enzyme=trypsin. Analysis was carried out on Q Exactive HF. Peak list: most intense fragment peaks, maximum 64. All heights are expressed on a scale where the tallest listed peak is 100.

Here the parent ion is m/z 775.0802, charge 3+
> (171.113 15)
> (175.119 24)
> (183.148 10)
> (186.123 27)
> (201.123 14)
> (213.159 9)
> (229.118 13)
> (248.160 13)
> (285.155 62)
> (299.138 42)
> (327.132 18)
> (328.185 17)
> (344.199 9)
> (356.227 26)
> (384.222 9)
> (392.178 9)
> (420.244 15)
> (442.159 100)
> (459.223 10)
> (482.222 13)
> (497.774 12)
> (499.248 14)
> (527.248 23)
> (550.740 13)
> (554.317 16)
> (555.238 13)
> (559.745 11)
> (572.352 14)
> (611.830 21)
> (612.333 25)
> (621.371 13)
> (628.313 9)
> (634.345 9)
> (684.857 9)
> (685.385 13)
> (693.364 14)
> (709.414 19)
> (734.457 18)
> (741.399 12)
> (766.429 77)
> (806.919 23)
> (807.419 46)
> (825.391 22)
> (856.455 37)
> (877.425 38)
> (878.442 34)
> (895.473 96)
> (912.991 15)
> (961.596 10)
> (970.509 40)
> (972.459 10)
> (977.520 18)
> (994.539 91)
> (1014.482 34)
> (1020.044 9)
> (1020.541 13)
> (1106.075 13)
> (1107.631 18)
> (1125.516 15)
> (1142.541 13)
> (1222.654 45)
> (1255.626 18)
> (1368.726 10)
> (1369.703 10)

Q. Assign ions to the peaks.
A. 248.160: y2, 420.244: y4, 634.345: y6, 877.425: y9, 1014.482: y10, 1142.541: y11, 1255.626: y12, 628.313: y12(2+), 684.857: y13(2+), 741.399: y14(2+), 806.919: y15(2+), 856.455: y16(2+), 912.991: y17(2+), 970.509: y18(2+), 1020.044: y19(2+), 171.113: b2, 285.155: b3, 384.222: b4, 499.248: b5, 612.333: b6, 1125.516: y11-17, 482.222: b5-17, 356.227: a4, 328.185: int. VDI, 344.199: int. IVM, 459.223: int. DIVM, 1020.541: y19(2+) iso1

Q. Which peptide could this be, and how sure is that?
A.
1. LGNVDIVMLLLQHGADVDATTK: 99%

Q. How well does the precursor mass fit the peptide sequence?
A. Calculated m/z 775.0824 implies an error of -2.8 ppm.

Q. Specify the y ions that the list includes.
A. y2, y4, y6, y9, y10, y11, y12, y13, y14, y15, y16, y17, y18 and y19.

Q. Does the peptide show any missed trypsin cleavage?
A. Missed sites: 0.